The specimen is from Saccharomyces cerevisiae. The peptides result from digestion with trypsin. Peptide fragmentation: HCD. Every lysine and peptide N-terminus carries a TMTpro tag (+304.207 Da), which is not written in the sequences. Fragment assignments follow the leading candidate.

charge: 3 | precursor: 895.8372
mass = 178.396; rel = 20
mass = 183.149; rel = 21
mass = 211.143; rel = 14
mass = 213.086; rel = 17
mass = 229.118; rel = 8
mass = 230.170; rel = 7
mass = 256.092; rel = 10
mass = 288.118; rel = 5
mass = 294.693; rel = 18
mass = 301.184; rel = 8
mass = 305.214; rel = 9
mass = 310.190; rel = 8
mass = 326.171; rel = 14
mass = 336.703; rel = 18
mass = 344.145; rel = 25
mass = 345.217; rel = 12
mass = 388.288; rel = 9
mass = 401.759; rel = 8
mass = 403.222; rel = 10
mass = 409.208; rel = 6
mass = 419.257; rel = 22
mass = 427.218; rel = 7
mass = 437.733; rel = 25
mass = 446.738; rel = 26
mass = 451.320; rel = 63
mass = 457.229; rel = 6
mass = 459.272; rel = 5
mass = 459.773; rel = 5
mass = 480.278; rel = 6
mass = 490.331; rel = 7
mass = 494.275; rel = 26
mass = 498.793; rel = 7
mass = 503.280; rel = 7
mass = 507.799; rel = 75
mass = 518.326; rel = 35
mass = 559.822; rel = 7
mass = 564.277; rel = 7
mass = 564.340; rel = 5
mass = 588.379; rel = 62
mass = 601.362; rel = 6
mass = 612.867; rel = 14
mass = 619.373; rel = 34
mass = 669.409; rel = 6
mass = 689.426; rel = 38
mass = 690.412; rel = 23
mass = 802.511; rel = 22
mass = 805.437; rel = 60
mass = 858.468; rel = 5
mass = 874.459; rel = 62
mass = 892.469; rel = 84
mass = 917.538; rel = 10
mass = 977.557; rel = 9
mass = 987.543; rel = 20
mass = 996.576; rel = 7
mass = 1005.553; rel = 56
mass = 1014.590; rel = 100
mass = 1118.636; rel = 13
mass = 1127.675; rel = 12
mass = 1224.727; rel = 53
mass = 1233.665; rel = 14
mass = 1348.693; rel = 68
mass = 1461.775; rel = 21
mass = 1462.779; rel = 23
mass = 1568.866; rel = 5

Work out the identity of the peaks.
451.320 [y1]; 588.379 [y2]; 294.693 [y2^2]; 689.426 [y3]; 345.217 [y3^2]; 802.511 [y4]; 401.759 [y4^2]; 917.538 [y5]; 459.272 [y5^2]; 1014.590 [y6]; 507.799 [y6^2]; 1127.675 [y7]; 564.340 [y7^2]; 1224.727 [y8]; 612.867 [y8^2]; 669.409 [y9^2]; 419.257 [b1]; 518.326 [b2]; 619.373 [b3]; 690.412 [b4]; 805.437 [b5]; 892.469 [b6]; 1005.553 [b7]; 1118.636 [b8]; 1233.665 [b9]; 1348.693 [b10]; 1461.775 [b11]; 336.703 [y3-NH3^2]; 996.576 [y6-H2O]; 498.793 [y6-H2O^2]; 601.362 [b3-H2O]; 874.459 [b6-H2O]; 987.543 [b7-H2O]; 490.331 [a2]; 977.557 [a7]; 183.149 [int. LP-CO]; 211.143 [int. LP]; 213.086 [int. PD]; 229.118 [int. LD]; 288.118 [int. TAD]; 326.171 [int. DLP]; 344.145 [int. LDD]; 427.218 [int. PDLT]; 457.229 [int. ILDD]; 564.277 [int. PDLTH]; 305.214 [tag ion]; 459.773 [y5^2 iso1]; 1462.779 [b11 iso1]

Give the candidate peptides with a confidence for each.
NVTADSILDDLPLPDLTHK [0.99]

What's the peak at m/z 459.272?
The annotation at m/z 459.272 is y5^2, which stands for the last 5 residues (DLTHK), charge 2+.

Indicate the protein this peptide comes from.
Transposon Ty2-LR2 Gag-Pol polyprotein (TY2B-LR2, P0C2J5), residues 1136 to 1154; the same sequence is also encoded elsewhere (other genes: 5).